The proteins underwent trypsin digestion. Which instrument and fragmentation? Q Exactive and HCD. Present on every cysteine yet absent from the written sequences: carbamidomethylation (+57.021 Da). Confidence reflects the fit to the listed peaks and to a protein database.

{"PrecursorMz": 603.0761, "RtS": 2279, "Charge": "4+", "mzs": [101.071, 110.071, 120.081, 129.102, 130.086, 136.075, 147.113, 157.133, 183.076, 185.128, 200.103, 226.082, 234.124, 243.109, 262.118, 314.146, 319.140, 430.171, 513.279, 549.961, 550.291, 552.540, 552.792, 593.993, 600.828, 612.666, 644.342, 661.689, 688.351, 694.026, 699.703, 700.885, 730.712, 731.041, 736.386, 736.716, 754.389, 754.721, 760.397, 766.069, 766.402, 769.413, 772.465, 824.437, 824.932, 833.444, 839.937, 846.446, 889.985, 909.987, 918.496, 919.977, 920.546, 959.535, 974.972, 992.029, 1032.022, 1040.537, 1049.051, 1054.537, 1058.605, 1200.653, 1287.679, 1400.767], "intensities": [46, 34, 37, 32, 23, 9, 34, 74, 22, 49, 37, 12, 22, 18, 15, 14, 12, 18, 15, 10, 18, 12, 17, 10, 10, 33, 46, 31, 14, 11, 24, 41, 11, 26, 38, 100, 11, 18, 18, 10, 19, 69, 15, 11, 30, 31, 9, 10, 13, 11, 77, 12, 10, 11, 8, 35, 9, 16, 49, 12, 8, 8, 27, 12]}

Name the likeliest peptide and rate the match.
{"IAQNFGLQHLSSGHFLRENIK": "99%"}

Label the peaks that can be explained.
147.113 y1 +K | 772.465 y6 | 1200.653 y10 | 600.828 y10++ | 1287.679 y11 +S | 644.342 y11++ | 1400.767 y12 +L | 700.885 y12++ | 769.413 y13++ +H | 513.279 y13+++ | 833.444 y14++ +Q | 889.985 y15++ +L | 918.496 y16++ +G | 612.666 y16+++ | 992.029 y17++ +F | 661.689 y17+++ | 1049.051 y18++ +N | 699.703 y18+++ | 766.069 y20+++ +AQ | 185.128 b2 +IA | 129.102 y1-H2O | 130.086 y1-NH3 | 824.437 y14-H2O++ | 824.932 y14-NH3++ | 909.987 y16-NH3++ | 1040.537 y18-NH3++ | 157.133 a2 | 200.103 int(AQ) | 234.124 int(NF-CO) | 243.109 int(QN) | 262.118 int(NF) | 314.146 int(AQN) | 319.140 int(NFG) | 101.071 immonium Q | 110.071 immonium H | 120.081 immonium F | 766.402 y20+++ iso1

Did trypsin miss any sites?
1, located after R17.